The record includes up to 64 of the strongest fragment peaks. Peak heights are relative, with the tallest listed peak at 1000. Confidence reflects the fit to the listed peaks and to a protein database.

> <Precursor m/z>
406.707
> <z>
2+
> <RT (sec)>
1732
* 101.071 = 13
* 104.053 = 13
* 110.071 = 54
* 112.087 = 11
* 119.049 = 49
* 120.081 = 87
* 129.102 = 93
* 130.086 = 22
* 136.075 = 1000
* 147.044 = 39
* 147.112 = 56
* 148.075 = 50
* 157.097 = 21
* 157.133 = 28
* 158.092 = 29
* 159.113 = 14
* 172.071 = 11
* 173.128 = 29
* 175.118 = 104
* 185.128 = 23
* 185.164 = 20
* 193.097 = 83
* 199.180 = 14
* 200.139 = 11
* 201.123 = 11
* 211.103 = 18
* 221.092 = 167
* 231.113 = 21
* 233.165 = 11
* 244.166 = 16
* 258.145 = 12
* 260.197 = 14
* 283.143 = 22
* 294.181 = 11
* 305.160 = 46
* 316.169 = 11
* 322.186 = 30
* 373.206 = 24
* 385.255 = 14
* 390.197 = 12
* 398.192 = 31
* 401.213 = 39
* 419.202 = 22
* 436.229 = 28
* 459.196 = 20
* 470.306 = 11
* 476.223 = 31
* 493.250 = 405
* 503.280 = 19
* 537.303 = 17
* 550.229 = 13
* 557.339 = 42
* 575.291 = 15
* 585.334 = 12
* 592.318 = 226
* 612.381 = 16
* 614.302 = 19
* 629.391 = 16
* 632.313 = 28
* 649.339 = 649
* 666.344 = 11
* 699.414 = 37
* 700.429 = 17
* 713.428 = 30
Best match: YGVGNFR (confidence 99%)
Modifications: none; Formula: C37H53N11O10; Calculated mass: 811.3977 Da; Matched intensity: 77%; Bond coverage: 6 of 6; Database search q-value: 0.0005; Stretches of unproven order: none
Identified fragments: y1 +R at 175.118, y2 +F at 322.186, y3 +N at 436.229, y4 +G at 493.250, y5 +V at 592.318, y6 +G at 649.339, b2 +YG at 221.092, y1-NH3 at 158.092, y2-NH3 at 305.160, y3-NH3 at 419.202, y4-NH3 at 476.223, y5-NH3 at 575.291, y6-NH3 at 632.313, a2 at 193.097, prec-NH3(2+) at 398.192, int GV-CO at 129.102, int GV at 157.097, int GN at 172.071, immonium R-NH3 at 112.087, immonium F at 120.081, immonium Y at 136.075

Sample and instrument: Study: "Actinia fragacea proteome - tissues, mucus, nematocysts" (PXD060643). Organism(s): Actinia fragacea. Conditions of this sample: material: nematocysts; extract: SDT buffer protein extract, trypsin digest. Protein digestion was performed with trypsin. The mass spectrometer was Q Exactive HF.